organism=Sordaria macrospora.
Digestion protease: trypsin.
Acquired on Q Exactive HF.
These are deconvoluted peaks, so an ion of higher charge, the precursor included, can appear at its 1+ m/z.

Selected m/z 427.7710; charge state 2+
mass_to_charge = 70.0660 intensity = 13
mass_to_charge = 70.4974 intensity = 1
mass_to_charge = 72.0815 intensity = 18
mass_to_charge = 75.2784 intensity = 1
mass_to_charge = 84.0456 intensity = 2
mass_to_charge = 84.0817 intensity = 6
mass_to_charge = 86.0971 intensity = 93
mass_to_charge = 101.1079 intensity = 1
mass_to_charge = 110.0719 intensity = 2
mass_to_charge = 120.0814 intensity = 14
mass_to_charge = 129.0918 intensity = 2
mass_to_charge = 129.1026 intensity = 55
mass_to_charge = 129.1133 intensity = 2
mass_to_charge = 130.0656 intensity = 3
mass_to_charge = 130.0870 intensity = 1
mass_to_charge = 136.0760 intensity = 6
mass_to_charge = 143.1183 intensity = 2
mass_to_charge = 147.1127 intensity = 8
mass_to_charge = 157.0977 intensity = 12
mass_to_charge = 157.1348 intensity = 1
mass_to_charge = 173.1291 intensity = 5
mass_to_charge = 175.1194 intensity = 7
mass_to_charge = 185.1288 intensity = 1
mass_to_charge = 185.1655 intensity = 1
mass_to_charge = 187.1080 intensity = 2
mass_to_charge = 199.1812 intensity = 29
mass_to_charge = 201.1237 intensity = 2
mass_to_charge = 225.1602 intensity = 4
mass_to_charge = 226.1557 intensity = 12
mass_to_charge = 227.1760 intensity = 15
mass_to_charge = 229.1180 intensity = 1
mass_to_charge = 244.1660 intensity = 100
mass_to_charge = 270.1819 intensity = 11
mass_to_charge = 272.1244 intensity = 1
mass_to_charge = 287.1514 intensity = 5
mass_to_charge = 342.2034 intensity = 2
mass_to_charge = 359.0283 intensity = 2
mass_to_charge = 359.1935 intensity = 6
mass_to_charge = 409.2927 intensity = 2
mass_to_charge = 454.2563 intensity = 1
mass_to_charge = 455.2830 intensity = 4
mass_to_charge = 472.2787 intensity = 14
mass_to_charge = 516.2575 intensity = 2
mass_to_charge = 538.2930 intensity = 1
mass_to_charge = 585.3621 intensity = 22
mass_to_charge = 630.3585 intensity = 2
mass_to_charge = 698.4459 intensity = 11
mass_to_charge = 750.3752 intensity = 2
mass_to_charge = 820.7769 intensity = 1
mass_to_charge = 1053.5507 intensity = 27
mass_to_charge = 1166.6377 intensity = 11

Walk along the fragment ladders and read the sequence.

The precursor has m/z 427.7710 and charge 2+, which gives a neutral mass of 853.527 Da.

Series: y; read from: C-terminus; start: water plus a proton (19.018):
y1 147.1127: +128.0949 = K
y2 244.1660: +97.0533 = P
y3 359.1935: +115.0275 = D
y4 472.2787: +113.0852 = L/I
y5 585.3621: +113.0834 = L/I
y6 698.4459: +113.0838 = L/I
Spacing between the final y ion and MH+: 156.09 = a gap that may be R, or G + V (this step gives no order)

b ladder as read from the N-terminus, with a proton (1.007) as the base:
b(n) 157.0977: +156.0904 = a gap that may be R, or G + V (this step gives no order)
b(n) 270.1819: +113.0842 = L/I

So far the sequence reads [156.0904 Da]LLLDPK, with masses in place of the unread parts. L = Leu or Ile.

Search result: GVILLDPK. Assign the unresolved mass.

156.0904 Da is GV, whose residues add up to 156.090.
The whole peptide comes to 853.527 Da, against 853.527 measured.

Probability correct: 0.99
Peak labels: 244.17: y2; 86.10: immonium L/I; 129.10: a2; 199.18: internal IL-CO; 585.36: y5; 72.08: immonium V; 227.18: internal IL; 472.28: y4; 70.07: immonium P; 157.10: b2; 226.16: y2-H2O; 270.18: b3; 698.45: y6; 147.11: y1; 359.19: y3; 84.08: immonium K-NH3; 342.20: internal LLD; 201.12: internal LD-CO; 101.11: immonium K; 130.09: y1-NH3; 229.12: internal LD